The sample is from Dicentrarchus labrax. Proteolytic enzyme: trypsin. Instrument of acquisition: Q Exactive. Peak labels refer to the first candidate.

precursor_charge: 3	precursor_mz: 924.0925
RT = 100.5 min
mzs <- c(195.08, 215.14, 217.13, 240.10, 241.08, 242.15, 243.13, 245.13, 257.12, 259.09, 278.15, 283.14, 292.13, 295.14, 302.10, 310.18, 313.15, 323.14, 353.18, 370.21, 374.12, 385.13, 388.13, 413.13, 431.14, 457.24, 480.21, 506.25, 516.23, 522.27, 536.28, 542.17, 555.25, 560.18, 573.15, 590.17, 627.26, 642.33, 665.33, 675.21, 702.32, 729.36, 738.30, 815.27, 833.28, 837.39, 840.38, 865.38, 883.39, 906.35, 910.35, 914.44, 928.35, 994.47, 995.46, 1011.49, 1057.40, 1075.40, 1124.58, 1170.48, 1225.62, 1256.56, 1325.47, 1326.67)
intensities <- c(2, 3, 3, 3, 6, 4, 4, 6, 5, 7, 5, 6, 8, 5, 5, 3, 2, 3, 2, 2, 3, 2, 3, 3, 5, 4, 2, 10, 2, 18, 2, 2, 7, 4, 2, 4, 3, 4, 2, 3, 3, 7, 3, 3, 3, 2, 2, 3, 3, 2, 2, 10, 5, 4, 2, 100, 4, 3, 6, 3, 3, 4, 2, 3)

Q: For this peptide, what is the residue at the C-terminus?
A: K, lysine.

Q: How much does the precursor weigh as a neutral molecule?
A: Neutral mass = 3 × (m/z − 1.00728) = 2769.256 Da.

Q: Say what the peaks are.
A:
215.14,int TL
241.08,int EE-H2O
242.15,int LQ
243.13,int LE
257.12,int QQ
259.09,int EE
283.14,int PGQ
302.10,b3
310.18,y2
313.15,y5-NH3++
370.21,int LQQ
374.12,int DEE
388.13,int EEE
413.13,b4-H2O
431.14,b4
457.24,y3
506.25,y9++
542.17,b5-H2O
555.25,int PGQSGQ
560.18,b5
642.33,y5
675.21,b6
729.36,y6
815.27,b8-H2O
833.28,b8
840.38,y7-NH3
914.44,y8
928.35,b9-H2O
1011.49,y9
1057.40,b10-H2O
1075.40,b10
1124.58,y10
1170.48,b11-H2O
1225.62,y11
1326.67,y12

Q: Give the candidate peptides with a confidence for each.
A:
- GDEEEDGTLELQQTTIPGQSGQFYK (almost certain, 99%)